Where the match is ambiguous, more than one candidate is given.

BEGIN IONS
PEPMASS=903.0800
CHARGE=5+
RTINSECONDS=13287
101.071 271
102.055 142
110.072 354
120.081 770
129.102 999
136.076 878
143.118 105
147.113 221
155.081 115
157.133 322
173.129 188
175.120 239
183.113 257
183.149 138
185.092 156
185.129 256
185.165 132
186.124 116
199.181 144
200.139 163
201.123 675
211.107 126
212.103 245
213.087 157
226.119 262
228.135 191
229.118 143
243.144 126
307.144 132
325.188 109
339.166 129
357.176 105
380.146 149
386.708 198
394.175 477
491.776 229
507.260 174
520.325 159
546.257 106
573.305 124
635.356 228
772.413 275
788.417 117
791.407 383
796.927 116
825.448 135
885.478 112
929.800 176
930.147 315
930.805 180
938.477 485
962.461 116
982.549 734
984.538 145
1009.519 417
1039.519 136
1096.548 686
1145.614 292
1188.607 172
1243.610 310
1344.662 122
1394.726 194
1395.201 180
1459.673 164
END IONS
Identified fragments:
* 175.120 = y1
* 520.325 = y4
* 635.356 = y5
* 772.413 = y6
* 386.708 = y6^2
* 885.478 = y7
* 982.549 = y8
* 491.776 = y8^2
* 1145.614 = y9
* 573.305 = y9^2
* 929.800 = y24^3
* 229.118 = b2
* 357.176 = b3
* 211.107 = b2-18
* 339.166 = b3-18
* 1039.519 = b9-18
* 796.927 = b14-18^2
* 102.055 = a1
* 201.123 = a2
* 101.071 = immonium Q
* 110.072 = immonium H
* 120.081 = immonium F
* 136.076 = immonium Y
Proposed sequence: EVQTNDLKEVVNKLIPDSIGKDIEKAC[+57.0215]QSIYPLHDVFVR as its M+1 isotope, probability 0.70; or EVQTNDLKEVVNKLIPDSIGKDIEKAC[+57.0215]Q[+0.9840]SIYPLHDVFVR, probability 0.15
Either deamidation, or the instrument picked a heavier isotope.
Protein match: Small ribosomal subunit protein eS1 (RPS3A, P61247)
Organism: Homo sapiens

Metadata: Organism: Homo sapiens. The sample: material: peripheral blood mononuclear cells; treatment: inflammatory stimulation; extract: nuclear proteins; method: Q Exactive LC-MS/MS. Digest: trypsin. Note that fragmentation was by HCD.